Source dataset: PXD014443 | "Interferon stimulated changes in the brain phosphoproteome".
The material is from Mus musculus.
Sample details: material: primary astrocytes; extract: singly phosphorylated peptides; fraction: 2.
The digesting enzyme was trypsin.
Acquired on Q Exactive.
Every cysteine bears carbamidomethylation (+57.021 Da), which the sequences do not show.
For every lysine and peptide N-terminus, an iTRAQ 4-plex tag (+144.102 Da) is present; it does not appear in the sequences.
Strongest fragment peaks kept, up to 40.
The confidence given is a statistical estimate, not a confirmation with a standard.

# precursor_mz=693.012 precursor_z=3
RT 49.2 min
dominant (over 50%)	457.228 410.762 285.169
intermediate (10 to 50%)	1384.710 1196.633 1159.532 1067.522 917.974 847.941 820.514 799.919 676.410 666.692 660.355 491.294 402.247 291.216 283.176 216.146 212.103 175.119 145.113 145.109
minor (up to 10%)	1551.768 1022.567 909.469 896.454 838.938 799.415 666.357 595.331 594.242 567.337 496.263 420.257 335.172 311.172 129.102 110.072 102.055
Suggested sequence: AS[Phospho]PGGVSTSSSDGKAEK (prob. 99%)
Molecular formula: C74[13C]9H142N22[15N]3O34P | Monoisotopic mass: 2076.0102 Da | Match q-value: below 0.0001 | Source protein: Atrophin-1 (Atn1, O35126) | Location: 33-49 | Protein's organism: Mus musculus | Precursor neutral mass: 2076.014 Da
Annotated peaks:
* 102.055 = imm(E)
* 145.109 = cleaved tag
* 212.103 = PGG internal
* 216.146 = b1
* 285.169 = b2-98
* 291.216 = y1
* 311.172 = PGGV internal
* 402.247 = y2-18
* 410.762 = y5^2
* 420.257 = y2
* 491.294 = y3
* 496.263 = b5-98
* 594.242 = b5
* 595.331 = b6-98
* 660.355 = parent-98^3
* 799.415 = y14^2
* 799.919 = y14^2+i
* 820.514 = y5
* 838.938 = y15-18^2
* 847.941 = y15^2
* 1022.567 = y7
* 1159.532 = b12-98
* 1196.633 = y9
* 1384.710 = y11